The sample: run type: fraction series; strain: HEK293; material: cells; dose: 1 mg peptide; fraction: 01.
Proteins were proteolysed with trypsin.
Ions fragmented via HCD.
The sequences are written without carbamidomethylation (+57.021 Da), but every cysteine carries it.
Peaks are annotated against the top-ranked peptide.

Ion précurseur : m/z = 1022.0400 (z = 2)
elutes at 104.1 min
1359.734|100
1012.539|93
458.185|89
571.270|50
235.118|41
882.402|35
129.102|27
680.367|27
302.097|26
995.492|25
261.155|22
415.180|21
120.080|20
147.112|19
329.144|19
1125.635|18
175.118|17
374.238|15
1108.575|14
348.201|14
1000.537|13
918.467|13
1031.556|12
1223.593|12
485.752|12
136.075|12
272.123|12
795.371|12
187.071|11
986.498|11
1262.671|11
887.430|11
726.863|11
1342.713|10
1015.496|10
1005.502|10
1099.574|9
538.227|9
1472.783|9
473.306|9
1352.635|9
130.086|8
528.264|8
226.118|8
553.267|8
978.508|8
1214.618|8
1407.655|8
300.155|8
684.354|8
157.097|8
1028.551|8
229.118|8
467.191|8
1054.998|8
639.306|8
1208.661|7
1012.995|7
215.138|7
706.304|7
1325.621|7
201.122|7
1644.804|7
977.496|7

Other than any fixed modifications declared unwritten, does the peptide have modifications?
Yes, it bears carbamylation on the N-terminus.

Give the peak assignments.
147.112 y(1) | 261.155 y(2) | 374.238 y(3) | 473.306 y(4) | 1012.539 y(9) | 1262.671 y(11) | 1359.734 y(12) | 680.367 y(12)^2+ | 157.097 b(1) | 272.123 b(2) | 329.144 b(3) | 458.185 b(4) | 571.270 b(5) | 684.354 b(6) | 918.467 b(8) | 1031.556 b(9) | 130.086 y(1)-NH3 | 1342.713 y(12)-NH3 | 129.102 a(1) | 187.071 int. GE | 201.122 int. EV-CO | 229.118 int. EV | 235.118 int. PH | 300.155 int. GEI | 302.097 int. DGE | 348.201 int. IPH | 415.180 int. DGEI | 639.306 int. PANQEV

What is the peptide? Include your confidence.
1. (carb)-LDGEIIPHIPANQEVLNK (near certain, 99%)